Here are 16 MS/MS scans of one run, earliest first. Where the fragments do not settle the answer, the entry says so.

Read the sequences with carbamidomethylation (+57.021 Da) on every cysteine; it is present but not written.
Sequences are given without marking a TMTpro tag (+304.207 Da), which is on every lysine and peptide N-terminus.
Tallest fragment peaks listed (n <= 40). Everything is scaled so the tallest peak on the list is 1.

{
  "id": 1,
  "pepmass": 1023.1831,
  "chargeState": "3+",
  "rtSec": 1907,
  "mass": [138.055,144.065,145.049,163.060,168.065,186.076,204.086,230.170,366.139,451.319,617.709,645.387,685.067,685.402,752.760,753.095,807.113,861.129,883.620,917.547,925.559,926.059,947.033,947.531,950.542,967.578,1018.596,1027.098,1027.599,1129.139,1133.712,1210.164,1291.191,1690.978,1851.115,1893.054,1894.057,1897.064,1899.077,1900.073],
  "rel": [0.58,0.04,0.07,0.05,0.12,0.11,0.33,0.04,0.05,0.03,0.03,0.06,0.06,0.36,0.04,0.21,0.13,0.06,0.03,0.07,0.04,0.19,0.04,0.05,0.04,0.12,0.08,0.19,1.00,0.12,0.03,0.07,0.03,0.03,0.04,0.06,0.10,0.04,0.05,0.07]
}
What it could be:
#1 GIN(HexNAc2Hex5)ESYKK (confidence 90%)
Peak labels: 138.055: ox HexNAc fragment, 144.065: ox HexNAc fragment, 168.065: ox HexNAc-2H2O, 186.076: ox HexNAc-H2O, 204.086: ox HexNAc, 366.139: ox HexHexNAc, 451.319: y1, 617.709: Y0^3, 685.402: Y1^3, 753.095: Y2^3, 807.113: Y3^3, 861.129: Y4^3, 883.620: y2, 926.059: Y0^2, 1027.599: Y1^2, 1129.139: Y2^2, 1133.712: y4, 1210.164: Y3^2, 1291.191: Y4^2, 1851.115: Y0

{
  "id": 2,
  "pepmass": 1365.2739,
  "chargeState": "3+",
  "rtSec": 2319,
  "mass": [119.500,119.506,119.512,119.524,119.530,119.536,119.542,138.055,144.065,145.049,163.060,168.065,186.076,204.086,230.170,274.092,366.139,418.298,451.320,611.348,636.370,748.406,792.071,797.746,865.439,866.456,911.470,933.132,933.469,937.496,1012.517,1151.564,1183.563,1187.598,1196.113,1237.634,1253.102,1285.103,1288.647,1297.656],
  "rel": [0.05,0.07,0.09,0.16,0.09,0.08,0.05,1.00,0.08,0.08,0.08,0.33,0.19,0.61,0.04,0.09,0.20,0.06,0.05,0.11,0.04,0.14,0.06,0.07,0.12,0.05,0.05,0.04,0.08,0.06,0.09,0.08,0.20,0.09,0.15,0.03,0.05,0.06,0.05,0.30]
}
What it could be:
#1 LMSTEASQNITYHCK, glycosylated (about 1703 Da of glycan, composition uncertain) (confidence 90%)
Peak labels: 138.055: ox HexNAc fragment, 144.065: ox HexNAc fragment, 168.065: ox HexNAc-2H2O, 186.076: ox HexNAc-H2O, 204.086: ox HexNAc, 366.139: ox HexHexNAc, 418.298: b1, 451.320: y1, 611.348: y2, 636.370: b3, 748.406: y3, 797.746: Y0^3, 865.439: Y1^3, 866.456: b5, 911.470: y4, 933.132: Y2^3, 933.469: Y2^3 13C, 937.496: b6, 1012.517: y5, 1196.113: Y0^2, 1297.656: Y1^2

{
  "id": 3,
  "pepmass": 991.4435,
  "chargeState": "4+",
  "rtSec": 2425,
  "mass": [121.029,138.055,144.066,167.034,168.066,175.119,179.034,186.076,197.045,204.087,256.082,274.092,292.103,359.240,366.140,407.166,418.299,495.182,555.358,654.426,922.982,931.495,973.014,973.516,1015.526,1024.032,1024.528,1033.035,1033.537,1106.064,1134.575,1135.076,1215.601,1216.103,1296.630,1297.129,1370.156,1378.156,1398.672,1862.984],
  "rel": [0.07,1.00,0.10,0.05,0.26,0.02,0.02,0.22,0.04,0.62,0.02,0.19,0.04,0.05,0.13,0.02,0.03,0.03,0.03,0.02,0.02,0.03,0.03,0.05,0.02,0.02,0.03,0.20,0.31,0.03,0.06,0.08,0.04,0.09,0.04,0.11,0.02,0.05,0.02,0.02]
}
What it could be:
#1 LHVGNYN(HexNAc5Hex4Fuc1NeuAc1)GTAGDALR (confidence 90%)
Peak labels: 138.055: ox HexNAc fragment, 144.066: ox HexNAc fragment, 168.066: ox HexNAc-2H2O, 175.119: y1, 186.076: ox HexNAc-H2O, 204.087: ox HexNAc, 274.092: ox NeuAc-H2O, 292.103: ox NeuAc, 359.240: y3, 366.140: ox HexHexNAc, 418.299: b1, 555.358: b2, 654.426: b3, 931.495: Y0^2, 1033.035: Y1^2, 1033.537: Y1^2 13C, 1106.064: Y1+Fuc^2, 1134.575: Y2^2, 1135.076: Y2^2 13C, 1215.601: Y3^2, 1216.103: Y3^2 13C, 1296.630: Y4^2, 1297.129: Y4^2 13C

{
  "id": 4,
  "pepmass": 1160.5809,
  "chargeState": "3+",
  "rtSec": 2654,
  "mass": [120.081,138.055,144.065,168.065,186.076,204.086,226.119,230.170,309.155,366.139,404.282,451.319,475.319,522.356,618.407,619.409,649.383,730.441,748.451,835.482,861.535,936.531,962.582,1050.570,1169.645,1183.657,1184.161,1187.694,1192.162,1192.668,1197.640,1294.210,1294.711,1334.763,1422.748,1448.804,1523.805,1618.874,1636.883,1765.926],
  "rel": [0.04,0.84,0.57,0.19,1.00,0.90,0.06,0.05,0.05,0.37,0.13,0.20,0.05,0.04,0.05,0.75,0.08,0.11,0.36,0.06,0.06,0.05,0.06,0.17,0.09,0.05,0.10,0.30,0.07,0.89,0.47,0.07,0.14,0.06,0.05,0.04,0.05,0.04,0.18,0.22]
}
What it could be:
#1 VSGTVSTNFPQTIEPAK + O-linked sugar of composition HexNAc3Hex3 (+1095.397 Da) (site open) (confidence 90%)
Peak labels: 120.081: imm. F, 138.055: ox HexNAc fragment, 144.065: ox HexNAc fragment, 168.065: ox HexNAc-2H2O, 186.076: ox HexNAc-H2O, 204.086: ox HexNAc, 226.119: internal PQ, 366.139: ox HexHexNAc, 404.282: b1, 451.319: y1, 522.356: y2, 619.409: y3, 649.383: b4, 730.441: b5-H2O, 748.451: b5, 835.482: b6, 861.535: y5, 936.531: b7, 962.582: y6, 1050.570: b8, 1169.645: a9, 1187.694: y8, 1192.668: Y0^2, 1197.640: b9, 1294.210: Y1^2, 1294.711: Y1^2 13C, 1334.763: y9, 1422.748: b11, 1448.804: y10, 1523.805: b12, 1618.874: b13-H2O, 1636.883: b13, 1765.926: b14

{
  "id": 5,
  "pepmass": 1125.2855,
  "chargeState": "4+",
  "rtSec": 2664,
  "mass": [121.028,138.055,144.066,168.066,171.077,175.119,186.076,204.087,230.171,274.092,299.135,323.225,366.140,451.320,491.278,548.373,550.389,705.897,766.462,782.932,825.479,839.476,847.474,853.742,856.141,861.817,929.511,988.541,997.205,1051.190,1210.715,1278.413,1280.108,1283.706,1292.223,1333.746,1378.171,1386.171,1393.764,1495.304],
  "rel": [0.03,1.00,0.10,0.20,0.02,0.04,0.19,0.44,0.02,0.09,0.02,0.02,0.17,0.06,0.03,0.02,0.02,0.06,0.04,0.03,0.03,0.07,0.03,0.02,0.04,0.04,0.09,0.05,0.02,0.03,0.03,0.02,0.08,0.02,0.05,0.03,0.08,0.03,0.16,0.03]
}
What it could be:
#1 GKEGHFYYN(HexNAc4Hex5NeuAc1)ISEVK selected as M+1 (confidence 90%)
Peak labels: 138.055: ox HexNAc fragment, 144.066: ox HexNAc fragment, 168.066: ox HexNAc-2H2O, 186.076: ox HexNAc-H2O, 204.087: ox HexNAc, 274.092: ox NeuAc-H2O, 366.140: ox HexHexNAc, 451.320: y1, 550.389: y2, 705.897: b7-NH3^2, 766.462: y4, 861.817: Y0^3, 929.511: Y1^3, 997.205: Y2^3, 1292.223: Y0^2, 1393.764: Y1^2, 1495.304: Y2^2

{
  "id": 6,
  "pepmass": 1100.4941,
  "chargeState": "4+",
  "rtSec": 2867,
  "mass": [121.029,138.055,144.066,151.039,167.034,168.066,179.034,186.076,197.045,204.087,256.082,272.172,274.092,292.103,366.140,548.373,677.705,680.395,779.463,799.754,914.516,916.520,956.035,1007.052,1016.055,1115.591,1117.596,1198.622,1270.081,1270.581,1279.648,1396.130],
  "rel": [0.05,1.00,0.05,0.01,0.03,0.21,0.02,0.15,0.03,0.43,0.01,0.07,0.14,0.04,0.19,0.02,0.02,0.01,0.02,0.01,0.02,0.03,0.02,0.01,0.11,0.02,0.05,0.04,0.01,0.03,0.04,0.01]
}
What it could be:
#1 EVFVHPN(HexNAc5Hex6NeuAc2)YSK selected as M+1 (confidence 90%)
Peak labels: 138.055: ox HexNAc fragment, 144.066: ox HexNAc fragment, 168.066: ox HexNAc-2H2O, 186.076: ox HexNAc-H2O, 204.087: ox HexNAc, 274.092: ox NeuAc-H2O, 292.103: ox NeuAc, 366.140: ox HexHexNAc, 677.705: Y1^3, 680.395: b3, 779.463: b4, 914.516: Y0^2, 916.520: b5, 1016.055: Y1^2, 1117.596: Y2^2, 1198.622: Y3^2, 1279.648: Y4^2

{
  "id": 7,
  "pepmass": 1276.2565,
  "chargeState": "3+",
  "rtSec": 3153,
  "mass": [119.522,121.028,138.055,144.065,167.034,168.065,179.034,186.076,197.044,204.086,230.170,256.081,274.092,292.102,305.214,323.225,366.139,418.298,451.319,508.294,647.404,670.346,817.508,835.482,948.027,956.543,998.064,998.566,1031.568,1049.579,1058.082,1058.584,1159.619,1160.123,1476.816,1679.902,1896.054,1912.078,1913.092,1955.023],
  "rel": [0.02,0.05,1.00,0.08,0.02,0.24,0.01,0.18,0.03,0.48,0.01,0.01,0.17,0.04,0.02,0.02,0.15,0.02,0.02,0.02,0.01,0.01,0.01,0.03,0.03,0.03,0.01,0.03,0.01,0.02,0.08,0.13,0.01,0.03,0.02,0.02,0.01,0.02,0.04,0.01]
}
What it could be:
#1 LTQGICLEQN(HexNAc4Hex5NeuAc1)K selected as M+1 (confidence 90%)
Peak labels: 138.055: ox HexNAc fragment, 144.065: ox HexNAc fragment, 168.065: ox HexNAc-2H2O, 186.076: ox HexNAc-H2O, 204.086: ox HexNAc, 274.092: ox NeuAc-H2O, 292.102: ox NeuAc, 305.214: tag ion, 366.139: ox HexHexNAc, 418.298: b1, 451.319: y1, 647.404: b3, 817.508: b5, 956.543: Y0^2, 1058.082: Y1^2, 1058.584: Y1^2 13C, 1159.619: Y2^2, 1160.123: Y2^2 13C, 1912.078: Y0, 1913.092: Y0 13C

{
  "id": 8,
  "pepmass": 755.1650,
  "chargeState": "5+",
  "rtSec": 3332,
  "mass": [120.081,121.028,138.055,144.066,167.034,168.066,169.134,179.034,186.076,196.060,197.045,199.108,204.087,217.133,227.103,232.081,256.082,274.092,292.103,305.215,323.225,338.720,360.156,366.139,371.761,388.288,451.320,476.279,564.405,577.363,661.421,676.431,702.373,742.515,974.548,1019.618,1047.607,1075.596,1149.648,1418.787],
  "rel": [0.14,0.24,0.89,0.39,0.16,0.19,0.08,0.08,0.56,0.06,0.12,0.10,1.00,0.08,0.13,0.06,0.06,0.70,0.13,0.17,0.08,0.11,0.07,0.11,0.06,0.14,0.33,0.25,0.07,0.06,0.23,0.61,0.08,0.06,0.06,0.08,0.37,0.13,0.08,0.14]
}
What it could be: unknown

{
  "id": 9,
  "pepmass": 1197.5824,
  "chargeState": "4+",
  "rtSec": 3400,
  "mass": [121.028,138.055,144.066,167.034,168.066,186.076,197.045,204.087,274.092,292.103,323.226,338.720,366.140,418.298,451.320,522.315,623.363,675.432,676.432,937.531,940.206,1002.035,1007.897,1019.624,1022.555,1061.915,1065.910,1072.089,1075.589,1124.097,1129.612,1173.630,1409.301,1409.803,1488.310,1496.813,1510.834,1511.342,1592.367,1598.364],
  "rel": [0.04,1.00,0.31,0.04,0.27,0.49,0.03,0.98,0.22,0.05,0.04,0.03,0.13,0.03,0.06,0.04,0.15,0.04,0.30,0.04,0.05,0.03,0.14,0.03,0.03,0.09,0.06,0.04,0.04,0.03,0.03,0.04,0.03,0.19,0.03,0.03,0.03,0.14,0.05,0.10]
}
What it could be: not identified

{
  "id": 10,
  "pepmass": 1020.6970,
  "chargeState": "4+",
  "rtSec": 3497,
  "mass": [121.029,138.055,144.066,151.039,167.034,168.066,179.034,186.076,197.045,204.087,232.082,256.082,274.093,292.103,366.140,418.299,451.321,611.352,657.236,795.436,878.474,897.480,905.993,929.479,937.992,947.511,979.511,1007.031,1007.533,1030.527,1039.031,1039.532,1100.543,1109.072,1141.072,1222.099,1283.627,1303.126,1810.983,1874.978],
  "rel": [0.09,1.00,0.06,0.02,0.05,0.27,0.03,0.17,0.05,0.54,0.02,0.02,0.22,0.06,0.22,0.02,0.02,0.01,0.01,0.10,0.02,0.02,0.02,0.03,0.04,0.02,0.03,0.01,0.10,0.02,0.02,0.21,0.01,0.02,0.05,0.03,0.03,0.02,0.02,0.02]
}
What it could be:
#1 LGN(HexNAc4Hex5NeuAc2)WSAM(ox)PSCK (confidence 90%)
Peak labels: 138.055: ox HexNAc fragment, 144.066: ox HexNAc fragment, 168.066: ox HexNAc-2H2O, 186.076: ox HexNAc-H2O, 204.087: ox HexNAc, 274.093: ox NeuAc-H2O, 292.103: ox NeuAc, 366.140: ox HexHexNAc, 418.299: b1, 451.321: y1, 611.352: y2, 657.236: ox HexHexNAcNeuAc, 795.436: y4, 878.474: y5-CH4SO, 937.992: Y0^2, 1039.532: Y1^2, 1100.543: y7, 1141.072: Y2^2, 1222.099: Y3^2, 1303.126: Y4^2, 1874.978: Y0

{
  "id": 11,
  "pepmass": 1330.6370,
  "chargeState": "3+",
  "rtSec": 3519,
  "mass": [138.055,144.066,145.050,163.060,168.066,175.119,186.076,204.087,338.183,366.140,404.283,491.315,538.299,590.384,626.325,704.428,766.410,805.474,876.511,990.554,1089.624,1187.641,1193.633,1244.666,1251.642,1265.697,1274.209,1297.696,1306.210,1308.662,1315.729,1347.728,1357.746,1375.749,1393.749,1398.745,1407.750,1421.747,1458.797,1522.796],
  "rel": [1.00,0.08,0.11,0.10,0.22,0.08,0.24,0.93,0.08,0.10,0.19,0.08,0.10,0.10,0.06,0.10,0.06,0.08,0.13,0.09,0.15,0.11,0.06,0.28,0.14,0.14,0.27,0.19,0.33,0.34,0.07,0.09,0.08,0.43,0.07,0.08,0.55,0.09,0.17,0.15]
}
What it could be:
#1 VSVNTAN(HexNAc2Hex6)VTLGPQLM(ox)EVTVYR (confidence 90%)
Peak labels: 138.055: ox HexNAc fragment, 144.066: ox HexNAc fragment, 168.066: ox HexNAc-2H2O, 175.119: y1, 186.076: ox HexNAc-H2O, 204.087: ox HexNAc, 338.183: y2, 366.140: ox HexHexNAc, 404.283: b1, 491.315: b2, 538.299: y4, 590.384: b3, 626.325: y10^2, 704.428: b4, 766.410: y6, 805.474: b5, 876.511: b6, 990.554: b7, 1089.624: b8, 1187.641: y10-CH4SO, 1244.666: y11-CH4SO, 1251.642: y10, 1306.210: Y0^2, 1308.662: y11, 1357.746: y12-CH4SO, 1407.750: Y1^2, 1421.747: y12, 1458.797: y13-CH4SO, 1522.796: y13

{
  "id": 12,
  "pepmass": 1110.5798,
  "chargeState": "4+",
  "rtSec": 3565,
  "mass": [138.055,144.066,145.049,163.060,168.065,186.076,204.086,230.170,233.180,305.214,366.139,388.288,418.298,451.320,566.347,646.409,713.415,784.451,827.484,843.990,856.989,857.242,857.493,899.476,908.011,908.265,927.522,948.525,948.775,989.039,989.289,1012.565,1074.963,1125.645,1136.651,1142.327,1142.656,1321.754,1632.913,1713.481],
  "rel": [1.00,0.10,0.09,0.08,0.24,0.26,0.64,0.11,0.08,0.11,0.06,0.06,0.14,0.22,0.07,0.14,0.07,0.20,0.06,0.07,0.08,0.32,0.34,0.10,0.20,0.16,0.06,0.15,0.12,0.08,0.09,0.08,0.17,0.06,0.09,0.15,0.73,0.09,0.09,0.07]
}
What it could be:
#1 LIDNN(HexNAc2Hex5)KTEKEILDAFDK (confidence 90%)
Peak labels: 138.055: ox HexNAc fragment, 144.066: ox HexNAc fragment, 168.065: ox HexNAc-2H2O, 186.076: ox HexNAc-H2O, 204.086: ox HexNAc, 305.214: tag ion, 366.139: ox HexHexNAc, 418.298: b1, 451.320: y1, 566.347: y2, 646.409: b3, 713.415: y3, 784.451: y4, 857.242: Y1^4, 857.493: Y1^4 13C, 899.476: y5, 908.011: Y2^4, 908.265: Y2^4 13C, 948.525: Y3^4, 948.775: Y3^4 13C, 989.039: Y4^4, 989.289: Y4^4 13C, 1012.565: y6, 1074.963: Y0^3, 1125.645: y7, 1142.656: Y1^3, 1713.481: Y1^2

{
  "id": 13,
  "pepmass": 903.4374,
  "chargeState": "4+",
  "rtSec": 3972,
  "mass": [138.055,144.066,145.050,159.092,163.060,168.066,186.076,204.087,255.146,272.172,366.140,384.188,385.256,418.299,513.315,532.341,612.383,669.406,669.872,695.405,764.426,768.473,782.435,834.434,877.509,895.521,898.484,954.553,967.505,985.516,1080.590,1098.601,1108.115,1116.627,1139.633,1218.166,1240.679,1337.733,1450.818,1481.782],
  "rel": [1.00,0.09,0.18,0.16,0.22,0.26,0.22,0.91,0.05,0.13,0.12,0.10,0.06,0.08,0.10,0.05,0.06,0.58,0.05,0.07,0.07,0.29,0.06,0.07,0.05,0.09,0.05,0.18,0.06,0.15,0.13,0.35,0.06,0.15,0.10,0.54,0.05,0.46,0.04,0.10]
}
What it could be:
#1 LN(HexNAc2Hex6)YSLPTGQWVGVQLPR (confidence 90%)
Peak labels: 138.055: ox HexNAc fragment, 144.066: ox HexNAc fragment, 159.092: imm. W, 168.066: ox HexNAc-2H2O, 186.076: ox HexNAc-H2O, 204.087: ox HexNAc, 255.146: y2-NH3, 272.172: y2, 366.140: ox HexHexNAc, 384.188: internal PTGQ, 385.256: y3, 418.299: b1, 513.315: y4, 532.341: b2, 612.383: y5, 669.406: y6, 695.405: b3, 764.426: b4-H2O, 768.473: y7, 782.435: b4, 877.509: b5-H2O, 895.521: b5, 954.553: y8, 1116.627: Y0^2, 1139.633: y10, 1218.166: Y1^2, 1240.679: y11, 1337.733: y12, 1450.818: y13

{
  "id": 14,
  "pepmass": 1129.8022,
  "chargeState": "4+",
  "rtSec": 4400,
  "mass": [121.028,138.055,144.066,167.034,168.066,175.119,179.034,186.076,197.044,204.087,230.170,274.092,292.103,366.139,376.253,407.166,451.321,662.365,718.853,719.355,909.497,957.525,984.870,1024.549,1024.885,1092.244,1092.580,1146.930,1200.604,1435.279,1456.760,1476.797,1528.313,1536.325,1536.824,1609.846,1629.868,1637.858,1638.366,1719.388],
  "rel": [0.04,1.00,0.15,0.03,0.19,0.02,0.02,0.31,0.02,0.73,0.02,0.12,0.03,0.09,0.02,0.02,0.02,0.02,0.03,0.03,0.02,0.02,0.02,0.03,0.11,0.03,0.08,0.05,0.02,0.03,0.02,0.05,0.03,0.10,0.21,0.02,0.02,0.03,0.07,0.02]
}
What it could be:
#1 AYIQEFQEFSKNISVMLGR carrying about 1648 Da of N-glycan of unsettled composition (confidence 90%)
Peak labels: 138.055: ox HexNAc fragment, 144.066: ox HexNAc fragment, 168.066: ox HexNAc-2H2O, 175.119: y1, 186.076: ox HexNAc-H2O, 204.087: ox HexNAc, 366.139: ox HexHexNAc, 376.253: b1, 662.365: y6, 909.497: b5, 1024.549: Y1^3, 1092.244: Y2^3, 1092.580: Y2^3 13C, 1536.325: Y1^2, 1536.824: Y1^2 13C, 1637.858: Y2^2, 1638.366: Y2^2 13C

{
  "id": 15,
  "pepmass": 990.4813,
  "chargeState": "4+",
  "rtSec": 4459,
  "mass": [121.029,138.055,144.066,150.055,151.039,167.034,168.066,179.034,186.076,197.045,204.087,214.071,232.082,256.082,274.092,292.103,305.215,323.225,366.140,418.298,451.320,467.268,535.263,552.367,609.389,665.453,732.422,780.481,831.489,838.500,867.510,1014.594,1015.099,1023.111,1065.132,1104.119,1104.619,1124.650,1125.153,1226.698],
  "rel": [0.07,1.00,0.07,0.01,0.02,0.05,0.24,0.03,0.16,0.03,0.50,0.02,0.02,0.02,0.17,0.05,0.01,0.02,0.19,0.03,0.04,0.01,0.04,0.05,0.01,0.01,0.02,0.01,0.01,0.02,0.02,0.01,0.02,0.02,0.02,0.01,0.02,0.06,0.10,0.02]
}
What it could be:
#1 IYSGILN(HexNAc4Hex5NeuAc1)LSDITK (confidence 90%)
Peak labels: 138.055: ox HexNAc fragment, 144.066: ox HexNAc fragment, 168.066: ox HexNAc-2H2O, 186.076: ox HexNAc-H2O, 204.087: ox HexNAc, 274.092: ox NeuAc-H2O, 292.103: ox NeuAc, 305.215: tag ion, 366.140: ox HexHexNAc, 418.298: b1, 451.320: y1, 552.367: y2, 665.453: y3, 780.481: y4, 838.500: b5, 867.510: y5, 1023.111: Y0^2, 1124.650: Y1^2, 1125.153: Y1^2 13C

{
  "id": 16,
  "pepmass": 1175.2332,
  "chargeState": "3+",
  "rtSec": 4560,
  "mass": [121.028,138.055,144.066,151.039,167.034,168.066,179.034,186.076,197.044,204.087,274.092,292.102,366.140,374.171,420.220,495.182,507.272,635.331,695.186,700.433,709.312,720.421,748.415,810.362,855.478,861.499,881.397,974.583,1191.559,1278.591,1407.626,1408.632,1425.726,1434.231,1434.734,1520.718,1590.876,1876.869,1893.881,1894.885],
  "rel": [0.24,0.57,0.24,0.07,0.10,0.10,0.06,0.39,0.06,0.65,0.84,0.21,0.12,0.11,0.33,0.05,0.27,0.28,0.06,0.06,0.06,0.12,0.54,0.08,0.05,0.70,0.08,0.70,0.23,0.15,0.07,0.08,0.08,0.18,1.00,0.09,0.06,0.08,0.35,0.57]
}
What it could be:
#1 SDQLILPFELESPNVATSSDSGTR plus O-linked sugar of composition HexNAc1Hex1NeuAc1 (+656.228 Da), site not determined (confidence 90%)
Peak labels: 138.055: ox HexNAc fragment, 144.066: ox HexNAc fragment, 168.066: ox HexNAc-2H2O, 186.076: ox HexNAc-H2O, 204.087: ox HexNAc, 274.092: ox NeuAc-H2O, 292.102: ox NeuAc, 366.140: ox HexHexNAc, 374.171: internal PFE, 420.220: y4, 507.272: b2, 635.331: b3, 709.312: y7, 720.421: a4, 748.415: b4, 810.362: y8, 861.499: b5, 881.397: y9, 974.583: b6, 1191.559: y12, 1278.591: y13, 1407.626: y14, 1408.632: y14 13C, 1434.231: Y0^2, 1520.718: y15, 1876.869: y18-NH3, 1893.881: y18, 1894.885: y18 13C

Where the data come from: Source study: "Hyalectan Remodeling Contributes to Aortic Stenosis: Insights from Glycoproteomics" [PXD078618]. Sample origin: Homo sapiens. Sample details: material: aortic valve leaflet; extract: guanidine HCl extract, glycopeptide enriched (HILIC-Z); multiplexed groups: control valve, noncalcified and calcified regions of diseased valve, pooled reference. The proteins had been digested by trypsin. The peptide ions were fragmented by HCD; the mass spectrometer was Orbitrap Ascend.